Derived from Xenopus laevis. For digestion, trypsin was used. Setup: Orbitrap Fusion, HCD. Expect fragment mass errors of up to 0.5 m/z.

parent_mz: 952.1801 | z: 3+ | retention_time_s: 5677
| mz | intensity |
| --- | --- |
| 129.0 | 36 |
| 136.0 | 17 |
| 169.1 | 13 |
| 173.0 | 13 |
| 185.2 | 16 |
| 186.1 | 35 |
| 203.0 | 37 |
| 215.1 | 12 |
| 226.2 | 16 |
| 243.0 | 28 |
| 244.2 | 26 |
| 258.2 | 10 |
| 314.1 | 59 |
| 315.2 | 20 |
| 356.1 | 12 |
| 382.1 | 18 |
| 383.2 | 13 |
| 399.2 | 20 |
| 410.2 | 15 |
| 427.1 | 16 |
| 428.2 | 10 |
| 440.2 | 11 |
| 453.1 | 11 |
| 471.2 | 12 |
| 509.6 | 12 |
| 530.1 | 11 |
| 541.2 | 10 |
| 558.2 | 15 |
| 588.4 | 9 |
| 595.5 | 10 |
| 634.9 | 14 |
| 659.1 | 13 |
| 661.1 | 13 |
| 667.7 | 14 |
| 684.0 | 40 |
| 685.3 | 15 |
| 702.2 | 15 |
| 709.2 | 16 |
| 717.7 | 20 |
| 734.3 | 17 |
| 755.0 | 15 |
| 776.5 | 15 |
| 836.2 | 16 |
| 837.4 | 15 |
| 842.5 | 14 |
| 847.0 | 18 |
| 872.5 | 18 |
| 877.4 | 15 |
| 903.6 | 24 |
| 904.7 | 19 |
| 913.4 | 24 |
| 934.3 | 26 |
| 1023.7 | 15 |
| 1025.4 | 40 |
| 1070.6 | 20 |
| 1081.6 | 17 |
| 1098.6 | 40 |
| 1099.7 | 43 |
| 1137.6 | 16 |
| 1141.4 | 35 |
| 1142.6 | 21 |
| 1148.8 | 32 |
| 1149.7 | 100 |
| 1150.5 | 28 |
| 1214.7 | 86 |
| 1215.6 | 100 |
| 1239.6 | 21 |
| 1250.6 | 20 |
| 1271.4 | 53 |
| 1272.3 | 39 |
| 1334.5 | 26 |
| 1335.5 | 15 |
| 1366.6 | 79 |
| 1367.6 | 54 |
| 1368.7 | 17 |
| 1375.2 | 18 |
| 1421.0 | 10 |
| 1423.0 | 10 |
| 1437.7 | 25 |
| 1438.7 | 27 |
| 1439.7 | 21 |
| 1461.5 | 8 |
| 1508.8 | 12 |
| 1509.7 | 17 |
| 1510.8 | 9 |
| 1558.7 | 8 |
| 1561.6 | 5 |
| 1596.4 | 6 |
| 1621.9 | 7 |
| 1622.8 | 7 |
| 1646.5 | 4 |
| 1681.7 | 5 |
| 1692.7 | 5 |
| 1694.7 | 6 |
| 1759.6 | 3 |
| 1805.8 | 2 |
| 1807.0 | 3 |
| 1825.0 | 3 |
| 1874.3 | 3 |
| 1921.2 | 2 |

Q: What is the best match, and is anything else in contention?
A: AGGQIMTFDQLALAAPKGQNTVLLSGPR [almost certain]

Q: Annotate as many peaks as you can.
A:
ion	m/z
y8	842.5
y11	1141.4
y13	1366.6
y14	1437.7
y15	1508.8
y15++	755.0
y16	1621.9
y17	1692.7
y17++	847.0
y18	1805.8
y18++	903.6
y20++	1025.4
y21++	1098.6
y22++	1148.8
y23++	1214.7
y24++	1271.4
b2	129.0
b3	186.1
b4	314.1
b5	427.1
b6	558.2
b7	659.1
b14++	709.2
b5-NH3	410.2
b6-NH3	541.2
b12-H2O	1215.6
y4-NH3 or a5	399.2
y20+++ or y13++	684.0
y13 isotope	1367.6
y14 isotope	1438.7
y16 isotope	1622.8

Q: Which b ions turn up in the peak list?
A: b2, b3, b4, b5, b6, b7 and b14.

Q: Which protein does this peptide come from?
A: Large ribosomal subunit protein eL18A (rpl18-a, P09897), residues 116 to 143 (other genes whose proteins hold it: 2).